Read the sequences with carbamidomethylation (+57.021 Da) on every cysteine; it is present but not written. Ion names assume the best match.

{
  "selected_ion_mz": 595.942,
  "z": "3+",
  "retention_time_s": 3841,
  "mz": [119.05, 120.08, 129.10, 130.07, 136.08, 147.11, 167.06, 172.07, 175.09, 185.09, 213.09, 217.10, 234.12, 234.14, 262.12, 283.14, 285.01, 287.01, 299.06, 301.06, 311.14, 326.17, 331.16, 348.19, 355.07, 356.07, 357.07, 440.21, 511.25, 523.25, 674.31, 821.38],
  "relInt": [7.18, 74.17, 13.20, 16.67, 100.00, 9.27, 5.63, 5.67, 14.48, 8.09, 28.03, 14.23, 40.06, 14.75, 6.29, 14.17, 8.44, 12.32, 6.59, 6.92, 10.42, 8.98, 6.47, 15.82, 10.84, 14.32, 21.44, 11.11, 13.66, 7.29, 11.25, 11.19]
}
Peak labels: immonium F at 120.08; y1-18 at 129.10; immonium Y at 136.08; y1 at 147.11; int(PD-28) at 185.09; int(PD) at 213.09; a2 at 234.12; y2 at 234.14; b2 at 262.12; int(YF-28) at 283.14; int(YF) at 311.14; int(PDL) at 326.17; y3-17 at 331.16; y3 at 348.19; int(PDLN) at 440.21; y4 at 511.25; y5 at 674.31; y6 at 821.38
Top hit: NFPDLNTYFYYNSK
Confidence: 0.99
Runners-up: n/a
Theoretical neutral mass: 1784.8046 Da; Explained intensity: 72%; Cleavages seen: 7 of 13; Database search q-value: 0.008; Measured neutral mass: 1784.804 Da; Residues whose order the peaks leave open: N1-F2, P3-Y8

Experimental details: The sample was obtained from Mus musculus. Recorded for this sample: strain: CD1; material: plasma; extract: heparin-bound fraction; health: normal pancreas. The protease here was trypsin. The instrument in this experiment was Q Exactive.